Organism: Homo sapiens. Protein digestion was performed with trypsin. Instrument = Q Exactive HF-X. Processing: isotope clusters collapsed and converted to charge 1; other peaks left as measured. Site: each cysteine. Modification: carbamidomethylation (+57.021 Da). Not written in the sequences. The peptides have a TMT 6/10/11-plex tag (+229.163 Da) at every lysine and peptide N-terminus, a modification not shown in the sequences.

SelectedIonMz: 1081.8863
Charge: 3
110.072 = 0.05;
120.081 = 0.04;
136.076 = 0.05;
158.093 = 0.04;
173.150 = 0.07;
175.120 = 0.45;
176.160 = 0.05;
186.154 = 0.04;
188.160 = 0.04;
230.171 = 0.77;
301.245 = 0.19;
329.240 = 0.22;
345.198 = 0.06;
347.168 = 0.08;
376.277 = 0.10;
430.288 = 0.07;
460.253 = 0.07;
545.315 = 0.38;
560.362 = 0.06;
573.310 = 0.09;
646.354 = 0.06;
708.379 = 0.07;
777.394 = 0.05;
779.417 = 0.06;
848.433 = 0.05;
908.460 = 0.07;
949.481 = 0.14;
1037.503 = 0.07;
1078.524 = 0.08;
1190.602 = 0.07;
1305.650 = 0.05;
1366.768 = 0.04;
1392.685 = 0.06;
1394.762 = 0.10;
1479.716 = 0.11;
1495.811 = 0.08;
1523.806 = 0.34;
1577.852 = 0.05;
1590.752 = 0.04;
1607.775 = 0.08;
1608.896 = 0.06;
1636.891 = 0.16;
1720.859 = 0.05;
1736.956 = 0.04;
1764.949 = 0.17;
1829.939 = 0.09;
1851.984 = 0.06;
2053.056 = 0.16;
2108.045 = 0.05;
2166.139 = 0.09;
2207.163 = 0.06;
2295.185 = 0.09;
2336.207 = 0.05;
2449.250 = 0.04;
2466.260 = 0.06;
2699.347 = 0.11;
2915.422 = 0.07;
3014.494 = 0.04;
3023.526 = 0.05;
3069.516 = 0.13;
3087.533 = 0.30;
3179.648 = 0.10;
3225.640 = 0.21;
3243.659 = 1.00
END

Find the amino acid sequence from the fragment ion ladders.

The precursor at m/z 1081.8863 with charge 3+ has a neutral mass of 3242.637 Da.

y ladder, starting at 19.018 for water plus a proton, read from the C-terminus:
y1 175.120: +156.102 = R
y3 347.168: +172.048 = a gap (could be D + G, in either order)
y4 460.253: +113.085 = L/I
y6 646.354: +186.101 = a gap (could be S + V, in either order)
y7 777.394: +131.040 = M
y8 848.433: +71.039 = A
y9 949.481: +101.048 = T
y10 1078.524: +129.043 = E
y12 1305.650: +227.126 = a gap (could be A + R, or L/I + N, or Q + V, in either order)
y13 1392.685: +87.035 = S
y14 1479.716: +87.031 = S
y15 1607.775: +128.059 = Q
y16 1720.859: +113.084 = L/I
y18 2207.163: +486.304 = a gap (could be E + K(+229.16), in either order)
y19 2336.207: +129.044 = E
y? 2699.347: +363.140 = a stretch that the mass alone does not identify
y? 2915.422: +216.075 = a gap (could be D + T, or E + S, in either order)
Remaining mass between the last y ion and MH+: 328.22 = V with the terminal +229.16

b series read N-terminus first; origin at a proton (1.007):
b1 329.240: +328.233 = V with the terminal +229.16
b2 430.288: +101.048 = T
b3 545.315: +115.027 = D
b4 708.379: +163.064 = Y
b5 779.417: +71.038 = A
b6 908.460: +129.043 = E
b7 1037.503: +129.043 = E
b8 1394.762: +357.259 = K(+229.16)
b9 1523.806: +129.044 = E
b10 1636.891: +113.085 = L/I
b11 1764.949: +128.058 = Q
b12 1851.984: +87.035 = S
b14 2053.056: +201.072 = a gap (could be N + S, in either order)
b15 2166.139: +113.083 = L/I
b16 2295.185: +129.046 = E

The complement of y 1305.650 lies 114.05 from b 2053.056: N

These singly charged ions give only part of the sequence: VTDYAEEKELQSSNLETAM[186.101 Da]L[172.048 Da]R. L stands for leucine or isoleucine, which have the same mass.

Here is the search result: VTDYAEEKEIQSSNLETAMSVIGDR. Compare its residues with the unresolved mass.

- SV: calculated 186.100, observed 186.101
- GD: calculated 172.048, observed 172.048
Peptide mass: 3242.638 Da (calculated).

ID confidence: 99%
Peaks accounted for: precursor (3243.659) | tag ion (230.171) | y1 (175.120) | b3 (545.315) | b9 (1523.806) | b1 (329.240) | a1 (301.245) | b11 (1764.949) | b14 (2053.056) | b10 (1636.891) | y9 (949.481) | y14 (1479.716) | y22 (2699.347) | b8 (1394.762) | b15 (2166.139) | b16 (2295.185) | y3 (347.168) | a9 (1495.811) | y10 (1078.524) | y15 (1607.775) | b6 (908.460) | y24 (2915.422) | b4 (708.379) | y4 (460.253) | b7 (1037.503) | b2 (430.288) | b5 (779.417) | a10 (1608.896) | y18 (2207.163) | b12 (1851.984) | y6 (646.354) | y13 (1392.685) | y8 (848.433) | y16 (1720.859) | y12 (1305.650) | y19 (2336.207) | immonium Y (136.076) | y7 (777.394) | y15-NH3 (1590.752) | y1-NH3 (158.093) | b18-H2O (2449.250) | a8 (1366.768) | a11 (1736.956)